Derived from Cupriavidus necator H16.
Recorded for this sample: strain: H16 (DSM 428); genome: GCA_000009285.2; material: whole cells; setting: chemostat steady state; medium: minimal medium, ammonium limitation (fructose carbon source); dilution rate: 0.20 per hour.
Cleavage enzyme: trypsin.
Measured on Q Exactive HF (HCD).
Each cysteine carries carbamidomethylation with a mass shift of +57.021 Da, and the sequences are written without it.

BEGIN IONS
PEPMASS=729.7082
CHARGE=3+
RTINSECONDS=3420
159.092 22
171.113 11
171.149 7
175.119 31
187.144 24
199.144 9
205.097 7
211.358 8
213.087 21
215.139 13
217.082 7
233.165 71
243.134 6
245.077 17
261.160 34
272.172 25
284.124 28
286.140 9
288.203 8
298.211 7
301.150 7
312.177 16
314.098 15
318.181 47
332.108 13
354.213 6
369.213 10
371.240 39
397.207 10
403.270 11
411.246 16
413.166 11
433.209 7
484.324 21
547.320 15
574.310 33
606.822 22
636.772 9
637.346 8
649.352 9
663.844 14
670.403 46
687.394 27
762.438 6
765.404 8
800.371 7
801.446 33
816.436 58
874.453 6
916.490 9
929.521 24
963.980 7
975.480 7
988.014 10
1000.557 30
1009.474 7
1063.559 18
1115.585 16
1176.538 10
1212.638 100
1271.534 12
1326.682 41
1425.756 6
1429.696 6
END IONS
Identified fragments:
175.119 y1 +R
312.177 y2 +H
411.246 y3 +V
574.310 y4 +Y
687.394 y5 +I
816.436 y6 +E
929.521 y7 +I
1000.557 y8 +A
1115.585 y9 +D
1212.638 y10 +P
606.822 y10^2
1326.682 y11 +N
663.844 y11^2
1425.756 y12 +V
963.980 y17^2
261.160 b2 +IF
318.181 b3 +G
975.480 b9
233.165 a2
171.113 internal GI
205.097 internal FG
213.087 internal PD
215.139 internal IE-28
217.082 internal ES
243.134 internal IE
245.077 internal DE
284.124 internal PDA
286.140 internal GID
301.150 internal SVN
314.098 internal DES-18
332.108 internal DES
397.207 internal PDAI
433.209 internal FGID
Best hit: IFGIDESVNPDAIEIYVHR (confidence 0.99)
Modified residues: none
Molecular formula: C99H151N25O31
Error: +0.9 ppm
Share of listed intensity explained: 64%
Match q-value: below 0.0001
From protein: Response regulator (H16_A2379, Q0K947)
Residues: 178-196
Observed mass: 2186.103 Da